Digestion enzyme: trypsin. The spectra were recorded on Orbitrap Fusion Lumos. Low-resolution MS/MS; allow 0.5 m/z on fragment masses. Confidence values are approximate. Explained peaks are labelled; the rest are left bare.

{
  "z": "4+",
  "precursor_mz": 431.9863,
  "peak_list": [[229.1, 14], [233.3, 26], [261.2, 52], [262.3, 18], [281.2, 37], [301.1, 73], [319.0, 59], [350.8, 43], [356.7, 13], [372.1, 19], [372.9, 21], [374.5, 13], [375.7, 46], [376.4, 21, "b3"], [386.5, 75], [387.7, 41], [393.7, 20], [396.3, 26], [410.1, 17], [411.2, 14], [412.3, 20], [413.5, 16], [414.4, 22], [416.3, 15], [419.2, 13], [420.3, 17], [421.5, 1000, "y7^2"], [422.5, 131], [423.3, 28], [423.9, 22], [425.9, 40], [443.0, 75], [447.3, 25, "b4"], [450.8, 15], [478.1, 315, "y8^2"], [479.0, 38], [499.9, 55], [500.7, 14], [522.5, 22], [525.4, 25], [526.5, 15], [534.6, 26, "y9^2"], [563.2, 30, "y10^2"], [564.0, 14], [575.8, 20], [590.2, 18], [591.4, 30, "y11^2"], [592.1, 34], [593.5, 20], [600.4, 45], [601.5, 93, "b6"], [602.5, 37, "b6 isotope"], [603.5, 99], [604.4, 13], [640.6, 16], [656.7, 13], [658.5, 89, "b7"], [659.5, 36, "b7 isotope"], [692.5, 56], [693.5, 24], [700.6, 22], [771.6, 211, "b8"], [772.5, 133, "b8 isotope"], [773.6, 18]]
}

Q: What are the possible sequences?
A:
- LDFAPGGLIPPHTHPR, firm